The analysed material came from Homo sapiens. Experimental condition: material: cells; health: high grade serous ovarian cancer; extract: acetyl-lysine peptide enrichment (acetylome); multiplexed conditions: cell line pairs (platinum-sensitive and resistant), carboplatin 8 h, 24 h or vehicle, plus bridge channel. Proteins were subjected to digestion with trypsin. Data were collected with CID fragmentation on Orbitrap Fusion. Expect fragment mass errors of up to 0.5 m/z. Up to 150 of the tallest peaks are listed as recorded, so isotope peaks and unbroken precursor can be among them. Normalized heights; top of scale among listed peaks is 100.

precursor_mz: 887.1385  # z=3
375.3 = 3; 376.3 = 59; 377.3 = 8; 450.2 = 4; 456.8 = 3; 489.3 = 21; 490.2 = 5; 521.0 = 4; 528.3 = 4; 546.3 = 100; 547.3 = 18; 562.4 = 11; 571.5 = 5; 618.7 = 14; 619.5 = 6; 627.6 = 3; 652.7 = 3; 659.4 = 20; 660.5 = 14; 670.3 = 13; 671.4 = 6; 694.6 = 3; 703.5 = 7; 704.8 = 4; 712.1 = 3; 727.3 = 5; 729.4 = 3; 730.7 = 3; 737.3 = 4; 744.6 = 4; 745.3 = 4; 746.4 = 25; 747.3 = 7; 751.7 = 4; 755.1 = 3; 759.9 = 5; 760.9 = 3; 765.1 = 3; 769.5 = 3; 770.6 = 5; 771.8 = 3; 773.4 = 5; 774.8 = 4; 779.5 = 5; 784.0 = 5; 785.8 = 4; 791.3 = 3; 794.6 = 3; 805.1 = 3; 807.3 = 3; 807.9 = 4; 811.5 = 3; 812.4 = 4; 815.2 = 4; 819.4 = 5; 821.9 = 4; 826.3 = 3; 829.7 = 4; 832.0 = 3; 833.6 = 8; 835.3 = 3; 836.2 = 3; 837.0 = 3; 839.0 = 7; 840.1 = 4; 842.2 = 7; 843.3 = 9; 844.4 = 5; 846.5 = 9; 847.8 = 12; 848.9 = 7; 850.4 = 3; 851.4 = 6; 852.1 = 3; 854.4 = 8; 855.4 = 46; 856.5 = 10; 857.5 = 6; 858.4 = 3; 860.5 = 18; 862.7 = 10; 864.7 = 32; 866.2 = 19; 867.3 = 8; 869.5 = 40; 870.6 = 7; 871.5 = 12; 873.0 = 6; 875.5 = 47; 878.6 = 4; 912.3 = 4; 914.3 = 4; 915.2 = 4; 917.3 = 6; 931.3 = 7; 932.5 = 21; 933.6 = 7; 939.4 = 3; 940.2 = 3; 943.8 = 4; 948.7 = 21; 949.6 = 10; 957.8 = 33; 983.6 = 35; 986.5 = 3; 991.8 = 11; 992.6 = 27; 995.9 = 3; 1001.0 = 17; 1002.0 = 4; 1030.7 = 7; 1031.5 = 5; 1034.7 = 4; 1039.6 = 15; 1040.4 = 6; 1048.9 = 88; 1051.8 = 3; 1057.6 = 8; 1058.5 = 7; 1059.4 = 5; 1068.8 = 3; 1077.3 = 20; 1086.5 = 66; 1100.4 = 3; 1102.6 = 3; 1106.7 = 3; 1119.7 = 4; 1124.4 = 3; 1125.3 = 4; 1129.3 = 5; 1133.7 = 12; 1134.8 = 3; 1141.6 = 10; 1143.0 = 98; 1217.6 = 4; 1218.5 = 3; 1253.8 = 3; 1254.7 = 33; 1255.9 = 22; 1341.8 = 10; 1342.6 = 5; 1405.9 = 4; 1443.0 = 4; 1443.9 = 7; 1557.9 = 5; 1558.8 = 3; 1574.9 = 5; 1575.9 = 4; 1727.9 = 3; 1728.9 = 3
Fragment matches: y1 376.3 | y2 489.3 | y3 546.3 | y4 659.4 | y5 746.4 | y6 875.5 | y7 932.5 | y8 1102.6 | y9 1217.6 | y12++ 759.9 | y14++ 839.0 | b2 450.2 | b4 670.3 | b5 727.3 | b6 855.4 | b7 912.3 | b8 983.6 | b10 1141.6 | b11 1254.7 | b12 1341.8 | b15 1727.9 | b15++ 864.7 | b17++ 957.8 | b18++ 1001.0 | b19++ 1057.6 | b20++ 1086.5 | b21++ 1143.0 | y3-H2O 528.3 | y5-NH3 729.4 | b11-H2O++ 618.7 | b17-H2O++ 948.7 | b21-H2O++ 1133.7 | y19++ or b20-H2O++ 1077.3 | y1 13C 377.3 | y2 13C 490.2 | y3 13C 547.3 | y5 13C 747.3 | b6 13C 856.5 | y7 13C 933.6 | y9 13C 1218.5 | b11 13C 1255.9 | b12 13C 1342.6 | b15 13C 1728.9
Best match: [TMT6plex]-GYGYGQGAGTLSTDK[Acetyl]GESLGIK[TMT6plex]
How sure: very strong, 99%
Molecular formula: C111[13C]8H189N27[15N]2O39 | Theoretical neutral mass: 2658.3907 Da | Precursor error: +1.1 ppm | Matched intensity: 56% | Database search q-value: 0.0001 | Protein: Cysteine and glycine-rich protein 1 (CSRP1, P21291) | Organism: Homo sapiens | Precursor neutral mass: 2658.394 Da | Residues the ladder does not order: G1-Y2, G3-Y4, G9-T10